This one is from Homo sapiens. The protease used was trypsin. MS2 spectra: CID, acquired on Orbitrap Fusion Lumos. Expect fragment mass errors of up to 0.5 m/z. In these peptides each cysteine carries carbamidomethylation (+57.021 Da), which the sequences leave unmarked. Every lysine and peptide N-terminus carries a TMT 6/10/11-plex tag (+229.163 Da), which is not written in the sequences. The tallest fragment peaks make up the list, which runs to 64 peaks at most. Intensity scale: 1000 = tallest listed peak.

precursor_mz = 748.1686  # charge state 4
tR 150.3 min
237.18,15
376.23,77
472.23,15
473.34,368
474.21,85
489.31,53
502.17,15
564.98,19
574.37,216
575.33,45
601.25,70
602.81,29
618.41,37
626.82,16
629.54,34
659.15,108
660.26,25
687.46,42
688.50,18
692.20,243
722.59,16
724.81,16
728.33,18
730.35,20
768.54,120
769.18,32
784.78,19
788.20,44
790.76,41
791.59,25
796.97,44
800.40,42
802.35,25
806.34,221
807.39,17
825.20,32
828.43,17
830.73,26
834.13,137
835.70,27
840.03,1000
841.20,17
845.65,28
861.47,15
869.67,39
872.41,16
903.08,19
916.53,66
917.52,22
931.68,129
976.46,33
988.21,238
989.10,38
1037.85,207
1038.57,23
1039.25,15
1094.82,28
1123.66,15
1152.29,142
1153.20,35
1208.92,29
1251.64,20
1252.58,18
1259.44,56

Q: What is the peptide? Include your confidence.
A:
1. KLIDSLEWMDDGLVNDITPK (0.99)

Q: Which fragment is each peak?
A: 473.34 [y(2)], 988.21 [b(13)^2+ or y(15)^2+], 574.37 [y(3)], 1037.85 [b(14)^2+], 1152.29 [b(16)^2+], 931.68 [b(12)^2+ or y(14)^2+], 474.21 [y(2) isotope], 376.23 [y(1)], 916.53 [y(6)], 1259.44 [b(18)^2+], 575.33 [y(3) isotope], 788.20 [b(9)^2+], 687.46 [y(4)], 629.54 [b(7)^2+], 1208.92 [b(17)^2+], 845.65 [b(10)^2+], 1094.82 [b(15)^2+], 802.35 [y(5)], 917.52 [y(6) isotope], 688.50 [y(4) isotope]

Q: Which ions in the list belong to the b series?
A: b7, b9, b10, b14, b15, b16, b17 and b18.

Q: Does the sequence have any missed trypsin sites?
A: Cleavage did not occur after K1; the total is 1.

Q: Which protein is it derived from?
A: Fatty acyl-CoA reductase 1 (FAR1, Q8WVX9), residues 176 to 195.